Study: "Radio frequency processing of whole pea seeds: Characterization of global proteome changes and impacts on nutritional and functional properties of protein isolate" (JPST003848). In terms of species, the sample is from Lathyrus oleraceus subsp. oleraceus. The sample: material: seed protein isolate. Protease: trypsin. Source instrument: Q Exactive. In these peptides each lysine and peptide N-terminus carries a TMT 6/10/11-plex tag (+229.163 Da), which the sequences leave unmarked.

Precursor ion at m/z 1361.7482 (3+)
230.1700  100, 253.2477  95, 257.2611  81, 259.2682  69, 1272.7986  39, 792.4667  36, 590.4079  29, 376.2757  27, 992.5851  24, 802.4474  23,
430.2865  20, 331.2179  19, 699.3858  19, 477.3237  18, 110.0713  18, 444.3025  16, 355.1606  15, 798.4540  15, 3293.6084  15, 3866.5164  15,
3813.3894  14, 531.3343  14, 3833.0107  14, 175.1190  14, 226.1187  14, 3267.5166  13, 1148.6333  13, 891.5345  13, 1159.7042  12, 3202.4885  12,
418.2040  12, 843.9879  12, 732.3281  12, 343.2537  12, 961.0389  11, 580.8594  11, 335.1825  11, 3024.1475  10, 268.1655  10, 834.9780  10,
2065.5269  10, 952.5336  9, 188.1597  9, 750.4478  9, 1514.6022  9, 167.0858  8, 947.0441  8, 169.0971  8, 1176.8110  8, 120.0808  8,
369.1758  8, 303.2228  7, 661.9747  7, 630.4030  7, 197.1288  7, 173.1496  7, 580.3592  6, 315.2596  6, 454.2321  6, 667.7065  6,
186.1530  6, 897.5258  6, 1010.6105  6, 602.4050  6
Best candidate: TISVGDKLPESTFSFLDPAGEVQTITVSDLTK
Probability: 99%
Modified residues: only the fixed ones
Theoretical neutral mass: 4082.2283 Da
Mass error: -1.4 ppm
Cleavages seen: 16 of 31
Protein match: Glutaredoxin-dependent peroxiredoxin (KIW84_031438, A0A9D5AXF8)
Position in protein: 56-87
Organism: Pisum sativum
Peptide ends: one end was not made by the enzyme
Residues the ladder does not order: G5-D6, P9-T12, F13-S14, F15-D17, P18-I25, S28-D29
Annotated peaks:
230.1700  tag ion
1272.7986  b8
792.4667  y5
590.4079  y3
376.2757  y1
992.5851  y7
802.4474  b6
331.2179  b1
477.3237  y2
444.3025  b2
355.1606  internal PAGE
531.3343  b3
226.1187  internal PAG
1148.6333  b17++
891.5345  y6
1159.7042  b7
843.9879  b12++
961.0389  b14++
834.9780  b12-H2O++
952.5336  b14-NH3++
120.0808  Imm-F
303.2228  a1
630.4030  b4
580.3592  b7++
454.2321  internal PAGEV
602.4050  a4